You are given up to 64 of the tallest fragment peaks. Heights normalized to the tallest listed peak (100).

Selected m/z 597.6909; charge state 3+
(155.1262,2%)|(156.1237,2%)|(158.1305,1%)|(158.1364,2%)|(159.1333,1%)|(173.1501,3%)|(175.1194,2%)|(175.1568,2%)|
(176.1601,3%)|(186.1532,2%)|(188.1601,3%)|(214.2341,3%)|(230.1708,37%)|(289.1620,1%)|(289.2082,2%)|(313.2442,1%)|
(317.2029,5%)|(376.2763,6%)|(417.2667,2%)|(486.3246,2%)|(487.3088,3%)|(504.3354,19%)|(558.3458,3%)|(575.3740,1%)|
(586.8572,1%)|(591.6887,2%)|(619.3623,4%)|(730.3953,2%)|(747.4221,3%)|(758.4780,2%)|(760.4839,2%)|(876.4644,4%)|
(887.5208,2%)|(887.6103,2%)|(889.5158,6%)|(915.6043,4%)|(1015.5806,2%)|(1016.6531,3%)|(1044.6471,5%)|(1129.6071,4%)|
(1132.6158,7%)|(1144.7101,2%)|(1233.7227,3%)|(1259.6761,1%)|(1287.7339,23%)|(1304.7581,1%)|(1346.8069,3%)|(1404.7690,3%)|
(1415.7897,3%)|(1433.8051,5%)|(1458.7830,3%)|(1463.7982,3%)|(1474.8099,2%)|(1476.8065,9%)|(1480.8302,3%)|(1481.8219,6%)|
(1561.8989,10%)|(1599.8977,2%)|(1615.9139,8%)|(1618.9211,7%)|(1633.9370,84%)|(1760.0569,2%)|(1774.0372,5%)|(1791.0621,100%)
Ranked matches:
1) [+229.1629]-SQLK[+229.1629]EQDQK[+229.1629] - 99%
PTMs: a TMT 6/10/11-plex tag on the N-terminus, a TMT 6/10/11-plex tag on K4 and a TMT 6/10/11-plex tag on K9
Formula: C69[13C]12H138N17[15N]3O24
Calculated monoisotopic mass: 1790.0506 Da
Error: +0.1 ppm
Intensity explained: 53%
Bond coverage: 8 of 8
Fragment matches: 230.1708 cleaved tag; 289.2082 a1; 317.2029 b1; 376.2763 y1; 417.2667 a2; 486.3246 y2-H2O; 487.3088 y2-NH3; 504.3354 y2; 558.3458 b3; 586.8572 b6(2+); 591.6887 parent-H2O(3+); 619.3623 y3; 730.3953 y4-NH3; 747.4221 y4; 876.4644 y5; 887.6103 a4; 915.6043 b4; 1016.6531 a5; 1044.6471 b5; 1233.7227 y6; 1287.7339 b7; 1346.8069 y7; 1415.7897 b8; 1791.0621 parent

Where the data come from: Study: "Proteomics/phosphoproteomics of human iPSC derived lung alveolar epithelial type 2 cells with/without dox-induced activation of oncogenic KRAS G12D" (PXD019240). The sample analysed here came from Homo sapiens. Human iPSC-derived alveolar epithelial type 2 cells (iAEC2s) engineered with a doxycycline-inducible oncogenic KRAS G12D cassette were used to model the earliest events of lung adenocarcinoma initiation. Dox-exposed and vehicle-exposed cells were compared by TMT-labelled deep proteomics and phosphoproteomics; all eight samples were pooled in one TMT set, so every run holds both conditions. Conditions of this sample: strain: iPSC line with NKX2-1 GFP and SFTPC tdTomato reporters; material: iPSC-derived alveolar epithelial type 2 cells; genotype: doxycycline-inducible KRAS G12D in AAVS1; extract: whole proteome; tmt mix: doxycycline vs vehicle. Proteins were cut into peptides with trypsin. What were the spectra measured on? Q Exactive HF-X. Peaks come from MaxQuant's processed lists, in which most multiply charged fragments are given as 1+.